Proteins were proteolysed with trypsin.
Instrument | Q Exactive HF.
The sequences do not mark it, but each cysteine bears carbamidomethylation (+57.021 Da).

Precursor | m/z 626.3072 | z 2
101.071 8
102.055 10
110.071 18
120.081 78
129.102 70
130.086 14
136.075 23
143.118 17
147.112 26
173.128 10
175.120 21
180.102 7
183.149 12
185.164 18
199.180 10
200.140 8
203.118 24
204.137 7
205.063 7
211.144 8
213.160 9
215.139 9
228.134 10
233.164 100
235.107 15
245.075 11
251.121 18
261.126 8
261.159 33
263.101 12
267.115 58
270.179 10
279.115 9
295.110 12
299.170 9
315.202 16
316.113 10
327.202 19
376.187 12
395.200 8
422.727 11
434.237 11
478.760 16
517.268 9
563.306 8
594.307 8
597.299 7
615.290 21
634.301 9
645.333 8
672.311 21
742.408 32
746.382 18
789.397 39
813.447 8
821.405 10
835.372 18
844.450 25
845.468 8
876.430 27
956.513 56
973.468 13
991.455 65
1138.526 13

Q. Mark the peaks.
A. y1 at 147.112, y5 at 563.306, y7 at 789.397, y7^2+ at 395.200, y8 at 876.430, y9 at 991.455, y10 at 1138.526, b2 at 261.159, b3 at 376.187, y1-18 at 129.102, y1-17 at 130.086, y3-18 at 315.202, a2 at 233.164, imm. E at 102.055, imm. F at 120.081

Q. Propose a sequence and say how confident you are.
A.
1. LFDSPETESVK (very strong, 99%)

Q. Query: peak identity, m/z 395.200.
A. m/z 395.200 is y7^2+: the last 7 residues (PETESVK), charge 2+.

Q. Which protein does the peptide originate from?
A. RAP domain-containing protein (A0A7M7H903), residues 390 to 400; it is shared, with other genes numbering 1.

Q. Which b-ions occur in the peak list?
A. b2 and b3.

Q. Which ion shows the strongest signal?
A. Assignment for m/z 233.164: a2, i.e. the first 2 residues (LF), charge 1+, minus CO.